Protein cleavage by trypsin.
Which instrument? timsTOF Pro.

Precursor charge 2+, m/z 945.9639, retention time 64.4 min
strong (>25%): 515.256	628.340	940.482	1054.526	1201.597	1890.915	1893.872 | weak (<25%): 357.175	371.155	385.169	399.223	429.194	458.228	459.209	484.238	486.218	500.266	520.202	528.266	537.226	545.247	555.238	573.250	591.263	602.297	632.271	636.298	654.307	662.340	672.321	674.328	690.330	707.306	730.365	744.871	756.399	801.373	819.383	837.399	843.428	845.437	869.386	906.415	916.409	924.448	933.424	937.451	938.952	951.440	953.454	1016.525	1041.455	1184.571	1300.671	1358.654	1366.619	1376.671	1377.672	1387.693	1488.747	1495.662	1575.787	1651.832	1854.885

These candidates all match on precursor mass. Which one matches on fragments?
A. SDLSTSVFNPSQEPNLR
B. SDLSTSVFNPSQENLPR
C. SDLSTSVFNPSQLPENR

Answer: C

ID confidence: 0.99
Matched peaks: [(940.482, "y8"), (515.256, "y4"), (1890.915, "precursor"), (1054.526, "y9"), (1201.597, "y10"), (628.340, "y5"), (672.321, "b7-H2O"), (837.399, "b8"), (933.424, "b9-H2O"), (690.330, "b7"), (937.451, "precursor-NH3 2+"), (573.250, "b6-H2O"), (1300.671, "y11"), (591.263, "b6"), (486.218, "b5-H2O"), (385.169, "b4-H2O"), (1488.747, "y13"), (951.440, "b9"), (1575.787, "y14"), (819.383, "b8-H2O"), (756.399, "y6"), (843.428, "y7"), (1358.654, "b13-H2O"), (744.871, "y13 2+"), (1387.693, "y12"), (1376.671, "b13"), (1377.672, "b13 M+1"), (1184.571, "y10-NH3")]